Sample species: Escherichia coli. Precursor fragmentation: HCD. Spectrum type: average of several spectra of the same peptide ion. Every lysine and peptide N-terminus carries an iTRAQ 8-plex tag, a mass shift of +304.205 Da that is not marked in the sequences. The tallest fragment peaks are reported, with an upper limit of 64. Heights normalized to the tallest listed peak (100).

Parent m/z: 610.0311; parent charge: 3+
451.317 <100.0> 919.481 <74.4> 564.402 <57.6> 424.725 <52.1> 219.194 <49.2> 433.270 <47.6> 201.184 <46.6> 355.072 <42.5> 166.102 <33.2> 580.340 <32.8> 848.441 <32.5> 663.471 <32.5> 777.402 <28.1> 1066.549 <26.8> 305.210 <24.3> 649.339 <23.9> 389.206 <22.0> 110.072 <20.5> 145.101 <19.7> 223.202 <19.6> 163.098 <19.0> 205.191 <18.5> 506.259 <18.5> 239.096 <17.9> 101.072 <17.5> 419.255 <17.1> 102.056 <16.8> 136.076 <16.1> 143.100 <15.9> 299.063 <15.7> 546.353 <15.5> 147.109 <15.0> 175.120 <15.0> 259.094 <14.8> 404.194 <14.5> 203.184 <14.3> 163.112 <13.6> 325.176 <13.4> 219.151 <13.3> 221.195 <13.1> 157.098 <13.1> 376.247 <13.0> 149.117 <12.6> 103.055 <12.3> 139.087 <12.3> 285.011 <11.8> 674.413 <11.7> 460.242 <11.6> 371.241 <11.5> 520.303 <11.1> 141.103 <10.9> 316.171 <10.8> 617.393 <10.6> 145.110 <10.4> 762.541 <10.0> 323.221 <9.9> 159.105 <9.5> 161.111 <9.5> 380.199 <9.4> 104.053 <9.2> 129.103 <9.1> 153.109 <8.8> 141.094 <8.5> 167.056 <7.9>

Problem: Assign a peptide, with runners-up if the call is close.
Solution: NTEQAAFVVLK
Confidence: very high
Alternative assignments: -

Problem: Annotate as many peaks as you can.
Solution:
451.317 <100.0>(y1+) 919.481 <74.4>(b6+) 564.402 <57.6>(y2+) 424.725 <52.1>(unassigned) 219.194 <49.2>(unassigned) 433.270 <47.6>(unassigned) 201.184 <46.6>(unassigned) 355.072 <42.5>(unassigned) 166.102 <33.2>(unassigned) 580.340 <32.8>(unassigned) 848.441 <32.5>(b5+) 663.471 <32.5>(y3+) 777.402 <28.1>(b4+) 1066.549 <26.8>(b7+) 305.210 <24.3>(cleaved tag) 649.339 <23.9>(b3+) 389.206 <22.0>(unassigned) 110.072 <20.5>(unassigned) 145.101 <19.7>(unassigned) 223.202 <19.6>(unassigned) 163.098 <19.0>(unassigned) 205.191 <18.5>(unassigned) 506.259 <18.5>(unassigned) 239.096 <17.9>(unassigned) 101.072 <17.5>(imm. Q) 419.255 <17.1>(b1+) 102.056 <16.8>(imm. E) 136.076 <16.1>(unassigned) 143.100 <15.9>(unassigned) 299.063 <15.7>(unassigned) 546.353 <15.5>(unassigned) 147.109 <15.0>(unassigned) 175.120 <15.0>(unassigned) 259.094 <14.8>(unassigned) 404.194 <14.5>(unassigned) 203.184 <14.3>(unassigned) 163.112 <13.6>(unassigned) 325.176 <13.4>(unassigned) 219.151 <13.3>(unassigned) 221.195 <13.1>(unassigned) 157.098 <13.1>(unassigned) 376.247 <13.0>(unassigned) 149.117 <12.6>(unassigned) 103.055 <12.3>(unassigned) 139.087 <12.3>(unassigned) 285.011 <11.8>(unassigned) 674.413 <11.7>(unassigned) 460.242 <11.6>(unassigned) 371.241 <11.5>(unassigned) 520.303 <11.1>(b2+) 141.103 <10.9>(unassigned) 316.171 <10.8>(unassigned) 617.393 <10.6>(unassigned) 145.110 <10.4>(unassigned) 762.541 <10.0>(y4+) 323.221 <9.9>(unassigned) 159.105 <9.5>(unassigned) 161.111 <9.5>(unassigned) 380.199 <9.4>(unassigned) 104.053 <9.2>(unassigned) 129.103 <9.1>(unassigned) 153.109 <8.8>(unassigned) 141.094 <8.5>(unassigned) 167.056 <7.9>(unassigned)